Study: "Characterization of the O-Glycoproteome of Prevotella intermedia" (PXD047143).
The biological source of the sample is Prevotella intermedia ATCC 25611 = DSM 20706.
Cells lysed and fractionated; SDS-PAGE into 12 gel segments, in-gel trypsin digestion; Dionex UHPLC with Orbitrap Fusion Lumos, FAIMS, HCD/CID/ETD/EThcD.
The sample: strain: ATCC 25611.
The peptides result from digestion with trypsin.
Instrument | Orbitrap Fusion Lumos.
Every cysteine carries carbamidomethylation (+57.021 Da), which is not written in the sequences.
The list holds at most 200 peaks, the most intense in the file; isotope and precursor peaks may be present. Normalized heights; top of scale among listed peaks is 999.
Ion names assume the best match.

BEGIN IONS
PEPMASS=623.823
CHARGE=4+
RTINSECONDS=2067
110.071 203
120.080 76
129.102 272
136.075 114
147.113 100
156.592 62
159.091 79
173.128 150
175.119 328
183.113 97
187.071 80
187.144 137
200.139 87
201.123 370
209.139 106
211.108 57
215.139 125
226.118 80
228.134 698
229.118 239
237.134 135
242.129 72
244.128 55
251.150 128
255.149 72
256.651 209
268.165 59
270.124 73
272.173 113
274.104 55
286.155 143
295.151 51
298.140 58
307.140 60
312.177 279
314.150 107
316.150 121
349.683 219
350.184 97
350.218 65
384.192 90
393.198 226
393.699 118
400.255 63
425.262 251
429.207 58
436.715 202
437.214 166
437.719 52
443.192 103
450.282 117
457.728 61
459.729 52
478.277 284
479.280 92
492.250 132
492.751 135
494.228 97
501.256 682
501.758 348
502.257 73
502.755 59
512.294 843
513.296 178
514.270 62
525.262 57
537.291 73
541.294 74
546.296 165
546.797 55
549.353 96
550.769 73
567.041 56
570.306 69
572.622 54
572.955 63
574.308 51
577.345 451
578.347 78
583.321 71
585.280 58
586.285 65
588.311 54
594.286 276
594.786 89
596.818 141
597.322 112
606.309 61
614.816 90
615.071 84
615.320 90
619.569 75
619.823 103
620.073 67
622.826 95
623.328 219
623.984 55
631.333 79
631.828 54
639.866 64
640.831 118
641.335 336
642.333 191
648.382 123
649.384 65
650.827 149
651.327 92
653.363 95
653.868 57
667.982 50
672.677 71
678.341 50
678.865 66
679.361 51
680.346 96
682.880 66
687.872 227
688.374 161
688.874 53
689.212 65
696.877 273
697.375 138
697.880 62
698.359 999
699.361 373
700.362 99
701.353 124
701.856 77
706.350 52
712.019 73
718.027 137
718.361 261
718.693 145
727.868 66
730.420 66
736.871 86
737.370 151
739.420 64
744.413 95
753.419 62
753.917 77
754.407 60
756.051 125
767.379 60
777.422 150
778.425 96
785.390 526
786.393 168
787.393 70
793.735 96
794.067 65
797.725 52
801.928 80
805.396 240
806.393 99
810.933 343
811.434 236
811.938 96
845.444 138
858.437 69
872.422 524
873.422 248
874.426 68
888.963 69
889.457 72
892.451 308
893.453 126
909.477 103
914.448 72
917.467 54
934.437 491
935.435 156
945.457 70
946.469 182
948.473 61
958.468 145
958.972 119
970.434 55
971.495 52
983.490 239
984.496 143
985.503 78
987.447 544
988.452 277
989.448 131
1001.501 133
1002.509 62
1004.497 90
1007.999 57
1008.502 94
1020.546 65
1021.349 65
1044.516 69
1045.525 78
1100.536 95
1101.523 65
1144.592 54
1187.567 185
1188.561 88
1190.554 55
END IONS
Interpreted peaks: 698.359 (y6); 512.294 (y4); 228.134 (b2); 987.447 (y9); 785.390 (y7); 872.422 (y8); 577.345 (b5); 699.361 (y6 iso1); 201.123 (internal-LS); 810.933 (b15^2); 641.335 (y5); 175.119 (y1); 892.451 (b8); 478.277 (b4); 312.177 (y2); 988.452 (y9 iso1); 594.286 (y11^2); 696.877 (b13^2); 718.361 (y20^3 iso1); 425.262 (y3); 873.422 (y8 iso1); 229.118 (internal-LD); 811.434 (b15^2 iso1); 687.872 (b13-18^2); 393.198 (y7^2); 349.683 (y6^2); 256.651 (y4^2); 110.071 (imm(H)); 436.715 (y8^2); 642.333 (y5 iso1); 1187.567 (y11); 513.296 (y4 iso1); 786.393 (y7 iso1); 437.214 (internal-HVAE); 546.296 (b10^2); 688.374 (b13-18^2 iso1); 737.370 (y14^2 iso1); 173.128 (internal-LS-28); 777.422 (b7); 650.827 (y12^2); 718.693 (y20^3 iso2); 958.468 (y18^2); 596.818 (b11^2); 697.375 (b13^2 iso1); 845.444 (b16-18^2); 718.027 (y20^3); 187.144 (internal-TL-28); 237.134 (internal-HV); 989.448 (y9 iso2); 251.150 (internal-IH); 893.453 (b8 iso1); 215.139 (internal-TL); 701.353 (y13^2); 648.382 (b6); 316.150 (internal-SLD); 958.972 (y18^2 iso1); 393.699 (y7^2 iso1); 450.282 (a4); 597.322 (b11^2 iso1); 209.139 (internal-HV-28); 619.823 (prec-17^4 iso1); 700.362 (y6 iso2); 350.184 (y6^2 iso1); 494.228 (y9^2); 183.113 (internal-LS-18); 793.735 (y22^3); 680.346 (y6-18); 778.425 (b7 iso1); 811.938 (b15^2 iso2); 549.353 (a5); 744.413 (b14-18^2); 653.363 (b12^2); 1100.536 (y10); 1008.502 (y19^2 iso1); 651.327 (y12^2 iso1); 479.280 (b4 iso1); 384.192 (y7-18^2); 594.786 (y11^2 iso1); 1188.561 (y11 iso1); 200.139 (a2); 736.871 (y14^2); 187.071 (internal-GE); 801.928 (b15-18^2); 578.347 (b5 iso1); 753.917 (b14^2 iso1); 701.856 (y13^2 iso1); 619.569 (prec-17^4); 537.291 (b10-18^2); 550.769 (y10^2); 787.393 (y7 iso2); 858.437 (y16^2); 888.963 (b17-18^2); 874.426 (y8 iso2); 620.073 (prec-17^4 iso2); 727.868 (y14-18^2); 649.384 (b6 iso1); 1020.546 (b9); 350.218 (internal-IHV); 794.067 (y22^3 iso1); 572.955 (y16^3 iso1); 753.419 (b14^2); 156.592 (y2^2); 697.880 (b13^2 iso2); 767.379 (y7-18); 585.280 (y11-18^2); 298.140 (internal-SLD-18); 653.868 (b12^2 iso1); 211.108 (b2-17); 1007.999 (y19^2); 567.041 (y21^4); 546.797 (b10^2 iso1); 274.104 (internal-SGE); 244.128 (internal-DK); 917.467 (b18-18^2); 588.311 (b11-17^2); 572.622 (y16^3); 688.874 (b13-18^2 iso2); 295.151 (y2-17)
Putative IDs:
  LNIHVAEDKATLSLDSSGESLHR (0.99)
Chemical formula: C105H174N32O38
Matched intensity: 70%
Cleavages seen: 22 of 22
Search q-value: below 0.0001